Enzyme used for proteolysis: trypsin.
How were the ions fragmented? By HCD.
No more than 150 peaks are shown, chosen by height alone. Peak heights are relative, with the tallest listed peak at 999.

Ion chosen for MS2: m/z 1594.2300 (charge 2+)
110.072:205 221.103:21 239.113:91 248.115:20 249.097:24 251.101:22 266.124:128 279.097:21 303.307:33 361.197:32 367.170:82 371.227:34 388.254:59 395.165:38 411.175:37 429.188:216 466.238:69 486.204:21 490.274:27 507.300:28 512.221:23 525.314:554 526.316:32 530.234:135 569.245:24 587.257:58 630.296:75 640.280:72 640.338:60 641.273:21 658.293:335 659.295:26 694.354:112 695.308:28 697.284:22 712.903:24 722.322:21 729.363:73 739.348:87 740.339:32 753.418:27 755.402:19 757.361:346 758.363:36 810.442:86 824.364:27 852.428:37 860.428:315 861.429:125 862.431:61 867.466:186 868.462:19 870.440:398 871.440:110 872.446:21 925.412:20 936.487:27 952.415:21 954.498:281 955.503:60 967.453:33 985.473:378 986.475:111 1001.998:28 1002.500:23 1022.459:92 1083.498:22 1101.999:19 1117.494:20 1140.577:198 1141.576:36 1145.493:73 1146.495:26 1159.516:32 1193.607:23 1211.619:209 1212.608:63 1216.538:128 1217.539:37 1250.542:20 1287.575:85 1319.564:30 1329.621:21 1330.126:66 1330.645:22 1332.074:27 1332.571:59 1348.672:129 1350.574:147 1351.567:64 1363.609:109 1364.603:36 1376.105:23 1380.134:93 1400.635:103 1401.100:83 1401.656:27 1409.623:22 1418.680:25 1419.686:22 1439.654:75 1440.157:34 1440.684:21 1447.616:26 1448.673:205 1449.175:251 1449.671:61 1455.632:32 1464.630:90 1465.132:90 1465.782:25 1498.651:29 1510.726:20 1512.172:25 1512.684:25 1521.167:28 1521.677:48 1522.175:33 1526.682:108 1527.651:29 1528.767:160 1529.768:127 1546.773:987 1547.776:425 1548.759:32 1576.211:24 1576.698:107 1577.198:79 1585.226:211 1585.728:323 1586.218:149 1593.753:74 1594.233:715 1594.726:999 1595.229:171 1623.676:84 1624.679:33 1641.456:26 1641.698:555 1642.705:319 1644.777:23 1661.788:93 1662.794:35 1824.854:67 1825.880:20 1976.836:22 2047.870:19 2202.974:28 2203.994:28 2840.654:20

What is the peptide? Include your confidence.
* YQHTGAVLDC(+57.02)AFYDPTHAWSGGLDHQLK (confident, 99%)

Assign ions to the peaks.
* 388.254 = y3
* 525.314 = y4
* 640.338 = y5
* 753.418 = y6
* 810.442 = y7
* 867.466 = y8
* 954.498 = y9
* 1140.577 = y10
* 1211.619 = y11
* 1348.672 = y12
* 1546.773 = y14
* 1661.788 = y15
* 1824.854 = y16
* 2202.974 = y19
* 1101.999 = y19²⁺
* 1159.516 = y20²⁺
* 1329.621 = y24²⁺
* 1380.134 = y25²⁺
* 1448.673 = y26²⁺
* 429.188 = b3
* 530.234 = b4
* 587.257 = b5
* 658.293 = b6
* 757.361 = b7
* 870.440 = b8
* 985.473 = b9
* 1145.493 = b10
* 1216.538 = b11
* 1363.609 = b12
* 1526.682 = b13
* 1641.698 = b14
* 1976.836 = b17
* 2047.870 = b18
* 1117.494 = b19²⁺
* 1332.074 = b24²⁺
* 1464.630 = b26²⁺
* 1521.167 = b27²⁺
* 371.227 = y3-NH3
* 507.300 = y4-H2O
* 936.487 = y9-H2O
* 1193.607 = y11-H2O
* 1330.645 = y12-H2O
* 1528.767 = y14-H2O
* 1644.777 = y15-NH3
* 1439.654 = y26-H2O²⁺
* 411.175 = b3-H2O
* 512.221 = b4-H2O
* 569.245 = b5-H2O
* 640.280 = b6-H2O
* 641.273 = b6-NH3
* 739.348 = b7-H2O
* 740.339 = b7-NH3
* 852.428 = b8-H2O
* 967.453 = b9-H2O
* 1623.676 = b14-H2O
* 1455.632 = b26-H2O²⁺
* 1512.172 = b27-H2O²⁺
* 630.296 = a6
* 729.363 = a7
* 1585.226 = precursor-H2O²⁺
* 1594.233 = precursor²⁺
* 221.103 = internal HT-H2O
* 239.113 = internal HT
* 251.101 = internal YD-CO
* 266.124 = internal QH
* 279.097 = internal YD
* 367.170 = internal QHT
* 110.072 = immonium H
* 526.316 = y4 13C
* 659.295 = b6 13C
* 758.363 = b7 13C
* 868.462 = y8 13C
* 871.440 = b8 13C
* 872.446 = b8 13C2
* 955.503 = y9 13C
* 986.475 = b9 13C
* 1141.576 = y10 13C
* 1146.495 = b10 13C
* 1217.539 = b11 13C
* 1332.571 = b24²⁺ 13C
* 1364.603 = b12 13C
* 1440.157 = y26-H2O²⁺ 13C
* 1449.175 = y26²⁺ 13C
* 1449.671 = y26²⁺ 13C2
* 1465.132 = b26²⁺ 13C
* 1512.684 = b27-H2O²⁺ 13C
* 1521.677 = b27²⁺ 13C
* 1522.175 = b27²⁺ 13C2
* 1529.768 = y14-H2O 13C
* 1547.776 = y14 13C
* 1585.728 = precursor-H2O²⁺ 13C
* 1586.218 = precursor-H2O²⁺ 13C2
* 1594.726 = precursor²⁺ 13C
* 1595.229 = precursor²⁺ 13C2
* 1624.679 = b14-H2O 13C
* 1642.705 = b14 13C
* 1662.794 = y15 13C
* 2203.994 = y19 13C

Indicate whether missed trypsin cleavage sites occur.
The peptide contains none.

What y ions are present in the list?
y3, y4, y5, y6, y7, y8, y9, y10, y11, y12, y14, y15, y16, y19, y20, y24, y25 and y26.

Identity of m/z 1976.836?
The peak at m/z 1976.836 belongs to b17, i.e. the first 17 residues (YQHTGAVLDCAFYDPTH), charge 1+.